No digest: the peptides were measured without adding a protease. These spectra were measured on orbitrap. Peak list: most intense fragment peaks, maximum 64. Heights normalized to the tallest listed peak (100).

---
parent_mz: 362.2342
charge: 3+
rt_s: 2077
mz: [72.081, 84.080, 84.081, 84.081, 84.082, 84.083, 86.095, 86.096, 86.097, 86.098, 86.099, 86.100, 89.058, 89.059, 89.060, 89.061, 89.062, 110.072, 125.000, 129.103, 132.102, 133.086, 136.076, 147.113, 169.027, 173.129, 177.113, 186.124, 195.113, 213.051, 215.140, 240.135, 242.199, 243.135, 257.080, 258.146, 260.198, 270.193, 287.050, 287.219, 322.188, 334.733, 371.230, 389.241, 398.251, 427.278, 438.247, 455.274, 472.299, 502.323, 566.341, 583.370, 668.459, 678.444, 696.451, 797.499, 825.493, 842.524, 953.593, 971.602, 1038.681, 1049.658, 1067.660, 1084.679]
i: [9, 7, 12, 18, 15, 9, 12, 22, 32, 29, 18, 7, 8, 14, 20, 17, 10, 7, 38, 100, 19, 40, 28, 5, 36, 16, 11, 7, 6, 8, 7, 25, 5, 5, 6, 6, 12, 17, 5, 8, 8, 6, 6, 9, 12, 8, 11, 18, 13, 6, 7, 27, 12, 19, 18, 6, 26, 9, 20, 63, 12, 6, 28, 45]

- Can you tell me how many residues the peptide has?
  9 residues in total.

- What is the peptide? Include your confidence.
    RLQGKIEKL (confident, 99%)

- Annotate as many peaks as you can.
  583.370 (b5) | 825.493 (b7) | 86.096 (imm L/I) | 953.593 (b8) | 678.444 (b6-H2O) | 132.102 (y1) | 455.274 (b4) | 696.451 (b6) | 84.081 (imm K-NH3) | 270.193 (b2) | 668.459 (a6) | 398.251 (b3) | 260.198 (y2) | 438.247 (b4-NH3) | 389.241 (y3) | 427.278 (a4) | 566.341 (b5-NH3) | 502.323 (y4) | 371.230 (y3-H2O) | 797.499 (a7) | 242.199 (a2)